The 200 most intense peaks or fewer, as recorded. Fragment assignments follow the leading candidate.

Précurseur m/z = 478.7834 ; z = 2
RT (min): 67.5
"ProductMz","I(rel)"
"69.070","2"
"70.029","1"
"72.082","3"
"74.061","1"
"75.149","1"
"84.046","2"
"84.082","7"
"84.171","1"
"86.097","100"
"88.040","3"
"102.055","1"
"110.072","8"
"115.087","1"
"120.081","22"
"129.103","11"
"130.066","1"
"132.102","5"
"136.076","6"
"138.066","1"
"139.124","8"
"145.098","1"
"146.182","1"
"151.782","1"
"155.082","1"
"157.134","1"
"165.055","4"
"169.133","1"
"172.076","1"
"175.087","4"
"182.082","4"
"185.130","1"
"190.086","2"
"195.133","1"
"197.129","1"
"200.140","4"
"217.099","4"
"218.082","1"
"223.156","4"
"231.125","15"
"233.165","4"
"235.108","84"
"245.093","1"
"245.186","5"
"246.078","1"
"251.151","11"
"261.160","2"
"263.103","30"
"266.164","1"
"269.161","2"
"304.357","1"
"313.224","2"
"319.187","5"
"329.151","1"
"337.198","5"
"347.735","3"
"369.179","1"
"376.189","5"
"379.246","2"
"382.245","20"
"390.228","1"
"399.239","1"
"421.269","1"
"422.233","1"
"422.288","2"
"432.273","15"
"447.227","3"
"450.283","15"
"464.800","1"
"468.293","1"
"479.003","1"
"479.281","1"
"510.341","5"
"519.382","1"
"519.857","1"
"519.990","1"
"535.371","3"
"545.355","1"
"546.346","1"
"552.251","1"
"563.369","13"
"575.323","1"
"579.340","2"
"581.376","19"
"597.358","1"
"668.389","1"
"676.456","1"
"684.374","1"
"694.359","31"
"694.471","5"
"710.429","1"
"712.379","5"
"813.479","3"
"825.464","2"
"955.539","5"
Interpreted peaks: {"132.10": "y(1)", "245.19": "y(2)", "382.25": "y(3)", "510.34": "y(4)", "581.38": "y(5)", "347.74": "y(6) 2+", "421.27": "y(7) 2+", "263.10": "b(2)", "376.19": "b(3)", "447.23": "b(4)", "575.32": "b(5)", "712.38": "b(6)", "825.46": "b(7)", "245.09": "b(2)-H2O", "88.04": "a(1)", "235.11": "a(2)", "157.13": "LA-CO internal", "185.13": "LA internal", "200.14": "AK internal", "223.16": "HI-CO internal", "233.17": "FL-CO internal", "251.15": "HI internal", "261.16": "FL internal", "266.16": "KH internal", "313.22": "LAK internal", "337.20": "AKH internal", "379.25": "KHI internal", "450.28": "LAKH internal", "84.08": "K-NH3 immonium", "86.10": "L/I immonium", "110.07": "H immonium", "120.08": "F immonium"}
Best candidate: DFLAKHIL
Reliability: 99%
PTMs: none
Chemical formula: C46H73N11O11
Error: +3.3 ppm
Intensity explained: 68%
Bond coverage: 7 of 7
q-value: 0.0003
Protein's organism: Homo sapiens
Neutral mass: 955.552 Da

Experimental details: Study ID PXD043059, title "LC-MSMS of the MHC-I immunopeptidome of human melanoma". The sample was obtained from Homo sapiens. Sample conditions: extract: MHC class I immunoprecipitated peptides. Data were acquired on peptides that had not been treated with a protease. Source instrument: orbitrap.